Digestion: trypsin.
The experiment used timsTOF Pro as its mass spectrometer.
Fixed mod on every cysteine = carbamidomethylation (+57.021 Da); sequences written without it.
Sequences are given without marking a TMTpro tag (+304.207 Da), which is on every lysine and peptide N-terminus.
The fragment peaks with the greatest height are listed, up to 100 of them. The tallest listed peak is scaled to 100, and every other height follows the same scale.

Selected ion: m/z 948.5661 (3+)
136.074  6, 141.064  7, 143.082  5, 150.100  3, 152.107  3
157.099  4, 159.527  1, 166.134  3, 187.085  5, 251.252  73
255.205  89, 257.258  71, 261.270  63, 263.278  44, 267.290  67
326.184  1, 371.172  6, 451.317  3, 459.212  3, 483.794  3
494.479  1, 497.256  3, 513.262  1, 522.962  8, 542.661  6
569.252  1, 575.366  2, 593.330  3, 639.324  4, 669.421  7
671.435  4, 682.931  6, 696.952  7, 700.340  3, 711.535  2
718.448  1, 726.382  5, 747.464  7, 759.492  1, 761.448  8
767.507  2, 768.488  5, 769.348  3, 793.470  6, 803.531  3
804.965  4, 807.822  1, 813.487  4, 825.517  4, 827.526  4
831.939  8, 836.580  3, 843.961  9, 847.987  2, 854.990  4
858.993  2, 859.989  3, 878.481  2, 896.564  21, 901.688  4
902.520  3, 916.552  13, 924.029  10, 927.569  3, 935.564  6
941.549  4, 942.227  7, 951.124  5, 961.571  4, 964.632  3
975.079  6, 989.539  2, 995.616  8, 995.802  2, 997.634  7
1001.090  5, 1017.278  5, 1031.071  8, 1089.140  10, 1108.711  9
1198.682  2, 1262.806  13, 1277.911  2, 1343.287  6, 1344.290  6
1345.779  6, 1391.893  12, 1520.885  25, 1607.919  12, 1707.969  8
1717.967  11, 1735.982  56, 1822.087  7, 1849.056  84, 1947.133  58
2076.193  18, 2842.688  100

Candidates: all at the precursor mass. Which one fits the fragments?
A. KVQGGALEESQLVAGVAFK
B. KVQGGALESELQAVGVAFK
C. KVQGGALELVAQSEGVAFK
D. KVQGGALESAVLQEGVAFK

A, KVQGGALEESQLVAGVAFK.

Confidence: almost certain
What each peak is:
m/z 451.317: y1
m/z 669.421: y3
m/z 768.488: y4
m/z 825.517: y5
m/z 896.564: y6
m/z 995.616: y7
m/z 1108.711: y8
m/z 847.987: y13++
m/z 836.580: b2
m/z 964.632: b3
m/z 575.366: b6++
m/z 1262.806: b7
m/z 1520.885: b9
m/z 1607.919: b10
m/z 1735.982: b11
m/z 1849.056: b12
m/z 2076.193: b15
m/z 1717.967: b11-H2O
m/z 859.989: b11-NH3++
m/z 1001.090: b14-H2O++